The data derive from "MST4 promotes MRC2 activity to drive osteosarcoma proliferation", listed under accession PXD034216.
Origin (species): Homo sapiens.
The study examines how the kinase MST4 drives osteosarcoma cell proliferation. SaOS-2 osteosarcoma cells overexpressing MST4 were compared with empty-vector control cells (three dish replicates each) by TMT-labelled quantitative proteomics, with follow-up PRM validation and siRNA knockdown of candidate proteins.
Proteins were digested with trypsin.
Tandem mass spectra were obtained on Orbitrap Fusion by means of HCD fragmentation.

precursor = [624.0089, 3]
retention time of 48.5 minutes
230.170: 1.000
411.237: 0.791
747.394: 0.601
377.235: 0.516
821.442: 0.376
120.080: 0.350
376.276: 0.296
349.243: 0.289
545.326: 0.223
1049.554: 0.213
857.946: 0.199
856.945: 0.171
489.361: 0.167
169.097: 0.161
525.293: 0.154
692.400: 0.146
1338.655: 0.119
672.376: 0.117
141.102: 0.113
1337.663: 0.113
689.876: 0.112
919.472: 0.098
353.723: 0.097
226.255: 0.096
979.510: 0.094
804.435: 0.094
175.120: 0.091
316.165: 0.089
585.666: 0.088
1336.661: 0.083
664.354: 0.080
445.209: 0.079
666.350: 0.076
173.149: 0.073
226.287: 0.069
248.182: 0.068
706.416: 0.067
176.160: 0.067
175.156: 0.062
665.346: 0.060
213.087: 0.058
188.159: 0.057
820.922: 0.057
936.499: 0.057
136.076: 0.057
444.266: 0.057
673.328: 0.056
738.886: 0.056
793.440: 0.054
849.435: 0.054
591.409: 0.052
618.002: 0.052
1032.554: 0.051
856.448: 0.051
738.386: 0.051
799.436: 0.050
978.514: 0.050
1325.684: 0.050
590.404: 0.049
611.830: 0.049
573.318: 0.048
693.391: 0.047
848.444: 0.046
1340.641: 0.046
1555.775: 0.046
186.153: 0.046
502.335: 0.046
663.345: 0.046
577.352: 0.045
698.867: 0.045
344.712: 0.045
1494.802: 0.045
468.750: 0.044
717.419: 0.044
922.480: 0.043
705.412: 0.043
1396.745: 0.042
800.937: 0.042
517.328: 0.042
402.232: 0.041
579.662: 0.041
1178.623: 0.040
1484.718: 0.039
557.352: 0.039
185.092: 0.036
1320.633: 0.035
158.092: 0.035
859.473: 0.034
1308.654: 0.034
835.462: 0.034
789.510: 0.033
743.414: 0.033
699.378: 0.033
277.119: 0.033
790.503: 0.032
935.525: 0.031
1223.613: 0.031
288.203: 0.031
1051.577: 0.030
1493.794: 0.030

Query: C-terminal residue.
It is aspartate (D).

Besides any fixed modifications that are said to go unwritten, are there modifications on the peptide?
Yes. Mods: a TMT 6/10/11-plex tag on the N-terminus and a TMT 6/10/11-plex tag on K10.

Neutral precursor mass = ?
First m/z − 1.00728, then × 3: 1869.005 Da.

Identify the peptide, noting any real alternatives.
(tmt)-FPAFELDSSK(tmt)RD, 0.99

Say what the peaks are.
120.080 -> immonium F, 141.102 -> internal PA-CO, 169.097 -> internal PA, 230.170 -> tag ion, 277.119 -> internal FE, 316.165 -> internal PAF, 349.243 -> a1, 377.235 -> b1, 402.232 -> y5-H2O 2+, 411.237 -> y5 2+, 445.209 -> internal PAFE, 468.750 -> y6 2+, 517.328 -> a3, 525.293 -> y7 2+, 545.326 -> b3, 618.002 -> p-H2O 3+, 663.345 -> y9 2+, 692.400 -> b4, 698.867 -> y10 2+, 717.419 -> y4-NH3, 738.386 -> y11-H2O 2+, 738.886 -> y11-NH3 2+, 747.394 -> y11 2+, 793.440 -> a5, 804.435 -> y5-NH3, 821.442 -> b5, 919.472 -> y6-NH3, 936.499 -> y6, 1032.554 -> y7-NH3, 1049.554 -> b7, 1178.623 -> y8, 1223.613 -> b9, 1308.654 -> y9-NH3, 1325.684 -> y9, 1396.745 -> y10, 1493.794 -> y11, 1494.802 -> y11 13C

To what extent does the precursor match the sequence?
The calculated value is m/z 624.0085, and the resulting error is +0.6 ppm.

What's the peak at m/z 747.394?
m/z 747.394, ion y11 2+, the last 11 residues (PAFELDSSKRD), charge 2+.

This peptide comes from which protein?
LanC-like protein 2 (LANCL2, Q9NS86), residues 439 to 450.

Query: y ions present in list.
y5, y6, y7, y8, y9, y10 and y11.